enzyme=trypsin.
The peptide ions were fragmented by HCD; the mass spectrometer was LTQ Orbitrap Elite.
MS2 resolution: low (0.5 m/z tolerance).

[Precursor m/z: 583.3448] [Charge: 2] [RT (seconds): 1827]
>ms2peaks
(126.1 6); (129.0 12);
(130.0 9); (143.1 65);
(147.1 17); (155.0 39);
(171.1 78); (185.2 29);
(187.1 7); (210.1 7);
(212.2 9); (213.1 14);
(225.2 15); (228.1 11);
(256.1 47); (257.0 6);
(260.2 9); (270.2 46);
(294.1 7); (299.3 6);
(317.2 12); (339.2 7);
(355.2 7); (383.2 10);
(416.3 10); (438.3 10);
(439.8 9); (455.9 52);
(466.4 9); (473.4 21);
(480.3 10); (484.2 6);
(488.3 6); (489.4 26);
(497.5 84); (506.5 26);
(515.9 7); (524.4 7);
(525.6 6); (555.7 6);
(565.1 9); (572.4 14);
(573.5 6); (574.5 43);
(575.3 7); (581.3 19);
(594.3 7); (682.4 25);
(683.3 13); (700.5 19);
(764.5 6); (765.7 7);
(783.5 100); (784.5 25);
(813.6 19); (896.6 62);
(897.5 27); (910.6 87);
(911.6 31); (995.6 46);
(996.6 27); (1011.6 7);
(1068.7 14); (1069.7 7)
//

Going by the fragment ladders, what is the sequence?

The 2+ precursor ion, m/z 583.3448, has neutral mass 1164.675 Da.

y-ion series, C-terminus onward, starting at 19.018 (water plus a proton):
y1 147.1: +128.1 = K/Q
y2 260.2: +113.1 = L/I
y4 524.4: +264.2 = a gap, perhaps T + Y
y5 581.3: +56.9 = G
y6 682.4: +101.1 = T
y7 783.5: +101.1 = T
y8 896.6: +113.1 = L/I
y9 995.6: +99.0 = V
Delta (MH+ - last y): 170.1 = a gap, perhaps A + V, or G + L/I

For the b series, read from the N-terminus and start from a proton (1.007):
b2 171.1: +170.1 = a gap, perhaps A + V, or G + L/I
b3 270.2: +99.1 = V
b4 383.2: +113.0 = L/I
b5 484.2: +101.0 = T

These singly charged ions give only part of the sequence: <170.1>VLTTG<264.2>L(K/Q). Leu and Ile weigh the same, so both are written L.

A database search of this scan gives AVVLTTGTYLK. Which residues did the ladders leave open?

- AV: calculated 170.106, observed 170.1
- TY: calculated 264.111, observed 264.2
Whole peptide: calculated 1164.675 Da, measured 1164.675.

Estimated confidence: 99%
Fragment matches:
m/z 147.1: y1
m/z 260.2: y2
m/z 524.4: y4
m/z 581.3: y5
m/z 682.4: y6
m/z 783.5: y7
m/z 896.6: y8
m/z 995.6: y9
m/z 171.1: b2
m/z 270.2: b3
m/z 383.2: b4
m/z 484.2: b5
m/z 439.8: y8-18^2
m/z 489.4: y9-18^2
m/z 143.1: a2
m/z 355.2: a4
m/z 574.5: precursor-18^2
m/z 683.3: y6 isotope
m/z 784.5: y7 isotope
m/z 897.5: y8 isotope
m/z 996.6: y9 isotope